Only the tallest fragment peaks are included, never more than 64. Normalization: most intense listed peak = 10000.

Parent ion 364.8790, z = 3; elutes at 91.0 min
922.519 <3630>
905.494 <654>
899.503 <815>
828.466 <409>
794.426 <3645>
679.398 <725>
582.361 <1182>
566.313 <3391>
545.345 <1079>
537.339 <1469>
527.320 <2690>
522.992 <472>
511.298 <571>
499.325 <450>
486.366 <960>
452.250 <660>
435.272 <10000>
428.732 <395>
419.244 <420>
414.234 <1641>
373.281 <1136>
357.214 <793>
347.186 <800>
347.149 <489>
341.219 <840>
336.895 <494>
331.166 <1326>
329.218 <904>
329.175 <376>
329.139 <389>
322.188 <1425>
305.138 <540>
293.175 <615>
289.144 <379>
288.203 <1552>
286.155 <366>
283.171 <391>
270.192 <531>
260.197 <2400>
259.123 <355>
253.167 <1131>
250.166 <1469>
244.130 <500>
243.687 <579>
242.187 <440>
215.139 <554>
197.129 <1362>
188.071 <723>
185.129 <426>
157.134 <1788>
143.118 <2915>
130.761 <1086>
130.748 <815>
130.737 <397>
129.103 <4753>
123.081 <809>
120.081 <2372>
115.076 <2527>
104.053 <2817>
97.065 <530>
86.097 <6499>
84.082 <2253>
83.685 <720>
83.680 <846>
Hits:
- AVKDLMLRF (confidence 0.99)
Mods: none; Formula: C50H85N13O12S; Precursor error: -0.9 ppm; Explained intensity: 53%; Species: Homo sapiens; Neutral mass: 1091.615 Da; Order taken from the database: R8-F9
Peaks accounted for:
84.082 → K-NH3 immonium
86.097 → L/I immonium
104.053 → M immonium
120.081 → F immonium
143.118 → a2
244.130 → KD internal
270.192 → LR internal
322.188 → y2
357.214 → KDL internal
414.234 → b4
435.272 → y3
499.325 → a5
511.298 → y8 2+
527.320 → b5
566.313 → y4
679.398 → y5
794.426 → y6
905.494 → y7-NH3
922.519 → y7

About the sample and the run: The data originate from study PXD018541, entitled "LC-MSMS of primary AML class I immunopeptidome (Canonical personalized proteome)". The sample is from Homo sapiens. Recorded for this sample: material: xenograft tumor from NSG mouse; clinical group: acute myeloid leukemia; extract: MHC class I peptides. The experiment did not involve protease digestion of the sample. Instrument = Q Exactive HF.